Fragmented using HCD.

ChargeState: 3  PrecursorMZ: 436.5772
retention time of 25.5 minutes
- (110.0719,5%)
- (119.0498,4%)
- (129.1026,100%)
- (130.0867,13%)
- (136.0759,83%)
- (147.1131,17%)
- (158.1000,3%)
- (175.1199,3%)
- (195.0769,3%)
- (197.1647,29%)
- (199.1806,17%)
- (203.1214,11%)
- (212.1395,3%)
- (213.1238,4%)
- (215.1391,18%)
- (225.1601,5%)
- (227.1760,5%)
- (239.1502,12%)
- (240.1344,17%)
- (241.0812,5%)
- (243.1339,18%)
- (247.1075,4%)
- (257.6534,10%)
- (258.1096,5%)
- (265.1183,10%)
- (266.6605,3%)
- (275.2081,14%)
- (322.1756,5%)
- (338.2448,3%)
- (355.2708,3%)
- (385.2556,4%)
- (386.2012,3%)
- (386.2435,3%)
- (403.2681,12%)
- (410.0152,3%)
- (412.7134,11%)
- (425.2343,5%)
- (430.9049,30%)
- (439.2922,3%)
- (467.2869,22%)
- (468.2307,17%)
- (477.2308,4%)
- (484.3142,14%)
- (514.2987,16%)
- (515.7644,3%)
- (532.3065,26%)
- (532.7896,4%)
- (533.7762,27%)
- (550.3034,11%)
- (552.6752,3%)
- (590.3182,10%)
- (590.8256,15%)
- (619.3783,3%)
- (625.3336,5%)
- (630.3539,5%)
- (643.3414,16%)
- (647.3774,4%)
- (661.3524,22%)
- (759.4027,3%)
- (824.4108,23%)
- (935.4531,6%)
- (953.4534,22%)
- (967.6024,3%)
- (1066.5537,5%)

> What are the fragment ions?
147.1131  y1 +K
275.2081  y2 +K
403.2681  y3 +Q
532.3065  y4 +E
266.6605  y4²⁺
661.3524  y5 +E
824.4108  y6 +Y
412.7134  y6²⁺
953.4534  y7 +E
477.2308  y7²⁺
1066.5537  y8 +L
533.7762  y8²⁺
590.3182  y9²⁺ +I
355.2708  b3 +KIL
484.3142  b4 +E
647.3774  b5 +Y
129.1026  y1-H2O
130.0867  y1-NH3
385.2556  y3-H2O
386.2435  y3-NH3
514.2987  y4-H2O
257.6534  y4-H2O²⁺
643.3414  y5-H2O
322.1756  y5-H2O²⁺
935.4531  y7-H2O
468.2307  y7-H2O²⁺
225.1601  b2-NH3
338.2448  b3-NH3
467.2869  b4-NH3
630.3539  b5-NH3
759.4027  b6-NH3
619.3783  a5
430.9049  precursor-NH3³⁺
199.1806  int IL-CO
215.1391  int LE-CO
227.1760  int IL
243.1339  int LE
258.1096  int EQ
386.2012  int EQK
136.0759  imm. Y
590.8256  y9²⁺+i

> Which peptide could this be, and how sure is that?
{"KILEYEEQKK": "99%"}

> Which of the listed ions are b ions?
b3, b4 and b5.

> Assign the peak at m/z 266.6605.
The annotation at m/z 266.6605 is y4²⁺, which stands for the last 4 residues (EQKK), charge 2+.

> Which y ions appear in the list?
y1, y2, y3, y4, y5, y6, y7, y8 and y9.